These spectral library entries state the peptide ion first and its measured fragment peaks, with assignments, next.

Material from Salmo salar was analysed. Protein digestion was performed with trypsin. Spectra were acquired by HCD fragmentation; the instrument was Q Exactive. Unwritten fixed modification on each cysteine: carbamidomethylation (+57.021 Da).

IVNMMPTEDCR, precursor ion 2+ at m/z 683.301
1. 101.072 [10]
2. 110.056 [6]
3. 110.072 [12]
4. 112.087 [5] imm R-NH3
5. 120.081 [12]
6. 129.102 [50]
7. 136.076 [22]
8. 147.113 [9]
9. 158.093 [7] y1-NH3
10. 171.112 [9]
11. 175.119 [12] y1
12. 178.053 [22]
13. 185.165 [41] a2
14. 185.365 [5]
15. 213.160 [12] b2
16. 214.120 [7] int. VN
17. 218.095 [6] int. NM-CO
18. 246.090 [11] int. NM
19. 277.072 [6]
20. 327.202 [53] b3
21. 335.150 [61] y2
22. 343.365 [6]
23. 345.158 [9] int. VNM
24. 359.030 [22]
25. 365.222 [7]
26. 377.129 [9] int. NMM
27. 389.102 [6]
28. 419.008 [6]
29. 588.890 [7]
30. 747.509 [6]
31. 777.320 [100] y6
32. 809.438 [7]
33. 866.616 [7]
34. 908.362 [11] y7
35. 1077.655 [6]
36. 1153.431 [11]
37. 1243.005 [6]
Confidence in the match: almost certain

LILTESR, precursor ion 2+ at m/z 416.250
1. 60.046 [2]
2. 69.071 [1]
3. 70.067 [8]
4. 72.082 [8]
5. 74.061 [1]
6. 84.046 [1] imm E-H2O
7. 84.082 [4]
8. 86.097 [100] imm L/I
9. 92.359 [2]
10. 92.364 [2]
11. 112.087 [1] imm R-NH3
12. 115.087 [1]
13. 116.071 [2]
14. 120.081 [8]
15. 129.102 [6]
16. 131.081 [5]
17. 136.075 [2]
18. 157.134 [2]
19. 158.093 [4] y1-NH3
20. 175.119 [8] y1
21. 177.284 [1]
22. 187.144 [4]
23. 197.128 [1]
24. 199.180 [37] a2
25. 226.926 [1]
26. 227.175 [8] b2
27. 245.124 [4] y2-NH3
28. 262.151 [16] y2
29. 326.170 [2]
30. 391.194 [2] y3
31. 492.240 [9] y4
32. 525.373 [1]
33. 547.299 [1]
34. 605.324 [27] y5
35. 718.406 [2] y6
Confidence in the match: almost certain

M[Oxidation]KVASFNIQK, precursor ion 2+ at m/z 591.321
1. 84.046 [22] imm Q-NH3
2. 84.082 [74] imm K-NH3
3. 86.098 [65] imm L/I
4. 87.057 [9] imm N
5. 92.358 [11]
6. 92.364 [24]
7. 101.072 [30] imm Q
8. 102.056 [7]
9. 110.072 [8]
10. 113.678 [5]
11. 114.148 [6]
12. 120.081 [31] imm F
13. 122.546 [5]
14. 129.103 [100] y1-H2O
15. 130.087 [15] y1-NH3
16. 133.500 [7]
17. 136.076 [9]
18. 139.086 [7]
19. 147.113 [27] y1
20. 162.405 [10]
21. 184.108 [14]
22. 212.139 [48] b2-CH4SO
23. 240.133 [8]
24. 257.161 [12] y2-H2O
25. 258.145 [32] y2-NH3
26. 275.171 [29] y2
27. 276.138 [39] b2
28. 311.206 [8] b3-CH4SO
29. 312.029 [7]
30. 375.204 [31] b3
31. 398.199 [7]
32. 411.755 [6]
33. 420.189 [9] int. ASFN
34. 473.713 [7]
35. 564.137 [8]
36. 736.394 [10] y6
37. 787.878 [8]
38. 794.389 [9] b7
39. 807.435 [38] y7
40. 906.508 [22] y8
Confidence in the match: almost certain